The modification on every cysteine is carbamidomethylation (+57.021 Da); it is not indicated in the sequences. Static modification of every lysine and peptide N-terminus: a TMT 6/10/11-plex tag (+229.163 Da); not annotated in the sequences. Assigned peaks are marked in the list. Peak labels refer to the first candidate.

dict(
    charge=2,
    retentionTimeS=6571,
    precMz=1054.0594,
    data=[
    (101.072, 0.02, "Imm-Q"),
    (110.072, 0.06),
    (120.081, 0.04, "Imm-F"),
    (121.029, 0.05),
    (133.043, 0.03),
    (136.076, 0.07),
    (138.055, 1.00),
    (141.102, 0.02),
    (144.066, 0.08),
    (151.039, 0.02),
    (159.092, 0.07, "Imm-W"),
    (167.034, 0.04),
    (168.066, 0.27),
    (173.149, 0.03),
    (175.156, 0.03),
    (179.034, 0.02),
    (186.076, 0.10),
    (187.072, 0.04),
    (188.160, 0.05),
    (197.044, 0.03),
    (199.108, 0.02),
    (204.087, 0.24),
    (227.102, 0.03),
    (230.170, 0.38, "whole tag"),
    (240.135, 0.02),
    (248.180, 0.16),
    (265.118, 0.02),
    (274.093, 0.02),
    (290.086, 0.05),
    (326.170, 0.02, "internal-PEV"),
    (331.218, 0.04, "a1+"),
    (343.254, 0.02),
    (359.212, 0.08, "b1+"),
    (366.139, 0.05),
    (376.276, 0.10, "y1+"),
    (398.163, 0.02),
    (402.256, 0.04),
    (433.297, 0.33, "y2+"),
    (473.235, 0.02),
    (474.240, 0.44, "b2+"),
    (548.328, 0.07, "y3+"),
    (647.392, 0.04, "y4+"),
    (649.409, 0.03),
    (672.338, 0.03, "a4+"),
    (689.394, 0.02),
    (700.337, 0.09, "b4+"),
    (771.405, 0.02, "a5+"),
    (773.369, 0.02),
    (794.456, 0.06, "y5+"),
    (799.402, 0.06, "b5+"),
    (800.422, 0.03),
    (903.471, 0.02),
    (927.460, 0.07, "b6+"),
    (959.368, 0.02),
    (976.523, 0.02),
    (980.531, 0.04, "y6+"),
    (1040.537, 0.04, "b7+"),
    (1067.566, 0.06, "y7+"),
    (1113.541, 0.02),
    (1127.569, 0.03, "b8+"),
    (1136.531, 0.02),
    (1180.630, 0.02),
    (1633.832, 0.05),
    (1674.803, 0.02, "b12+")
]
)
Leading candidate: EDPEVQISWFVDGK, probability 99%
Molecular formula: C91[13C]8H149N19[15N]2O29
Calculated mass: 2106.1039 Da
Cleavages seen: 12 of 13
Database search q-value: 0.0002
Measured neutral mass: 2106.104 Da
Order not shown by the fragments: P3-E4

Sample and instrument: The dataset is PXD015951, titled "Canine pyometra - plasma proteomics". Sample source (organism): Canis lupus familiaris. Experimental condition: material: blood plasma. Proteins were cut into peptides with trypsin. The instrument was Q Exactive Plus.